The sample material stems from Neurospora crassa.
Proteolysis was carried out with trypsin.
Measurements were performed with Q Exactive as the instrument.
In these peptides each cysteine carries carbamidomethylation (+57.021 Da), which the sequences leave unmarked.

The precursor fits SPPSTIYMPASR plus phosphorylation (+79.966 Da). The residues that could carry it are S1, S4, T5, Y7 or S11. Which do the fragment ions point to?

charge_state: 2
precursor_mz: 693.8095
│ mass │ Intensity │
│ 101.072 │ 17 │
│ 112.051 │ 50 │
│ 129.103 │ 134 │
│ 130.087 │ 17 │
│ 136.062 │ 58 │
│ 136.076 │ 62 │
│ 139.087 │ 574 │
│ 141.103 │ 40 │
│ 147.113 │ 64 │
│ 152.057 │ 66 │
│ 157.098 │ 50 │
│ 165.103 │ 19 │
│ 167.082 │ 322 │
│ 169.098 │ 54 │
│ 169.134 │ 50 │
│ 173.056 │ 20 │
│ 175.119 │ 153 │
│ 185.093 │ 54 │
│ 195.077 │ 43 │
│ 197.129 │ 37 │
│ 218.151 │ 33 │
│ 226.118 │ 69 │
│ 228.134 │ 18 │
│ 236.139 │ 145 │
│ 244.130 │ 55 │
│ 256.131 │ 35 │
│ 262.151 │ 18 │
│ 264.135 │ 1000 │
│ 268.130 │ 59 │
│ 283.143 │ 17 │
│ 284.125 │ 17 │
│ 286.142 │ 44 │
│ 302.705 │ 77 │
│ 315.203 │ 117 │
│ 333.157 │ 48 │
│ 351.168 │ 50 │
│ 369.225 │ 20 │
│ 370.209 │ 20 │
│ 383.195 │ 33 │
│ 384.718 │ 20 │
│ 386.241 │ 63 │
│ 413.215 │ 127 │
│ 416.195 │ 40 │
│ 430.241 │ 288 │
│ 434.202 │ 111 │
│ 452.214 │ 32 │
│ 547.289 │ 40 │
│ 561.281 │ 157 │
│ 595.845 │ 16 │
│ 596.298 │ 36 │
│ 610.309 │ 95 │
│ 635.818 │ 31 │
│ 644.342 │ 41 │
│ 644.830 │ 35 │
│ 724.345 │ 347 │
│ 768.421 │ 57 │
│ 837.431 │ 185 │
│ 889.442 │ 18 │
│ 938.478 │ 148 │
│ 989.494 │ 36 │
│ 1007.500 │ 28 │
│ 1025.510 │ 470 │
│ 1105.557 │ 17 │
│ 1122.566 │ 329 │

The peptide is S(+79.97)PPSTIYMPASR, with the modification on S1. The evidence from y11++ at 610.309, y9+ at 1025.510 and y10+ at 1122.566 fits S1 and not S4. S1 fits y8+ at 938.478, y9+ at 1025.510 and y10+ at 1122.566; the alternative, T5, fails to. For y6+ at 724.345, y9+ at 1025.510 and y10+ at 1122.566, S1 gives a match and placement on Y7 gives none.

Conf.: 99%
Marked peaks:
b3-H3PO4+: 264.135
y9+: 1025.510
y6+: 724.345
y10+: 1122.566
b2-H3PO4+: 167.082
y4+: 430.241
y7+: 837.431
y5+: 561.281
y1+: 175.119
y8+: 938.478
y4-NH3+: 413.215
y11++: 610.309
imm Y: 136.076
internal PST-H2O: 268.130
internal PS: 185.093
internal PA: 169.098
internal PS-CO: 157.098
b4-H3PO4+: 351.168
internal PST: 286.142
internal PA-CO: 141.103
internal PAS: 256.131
internal PPST: 383.195
b5-H3PO4+: 452.214
y9-H2O+: 1007.500
y2+: 262.151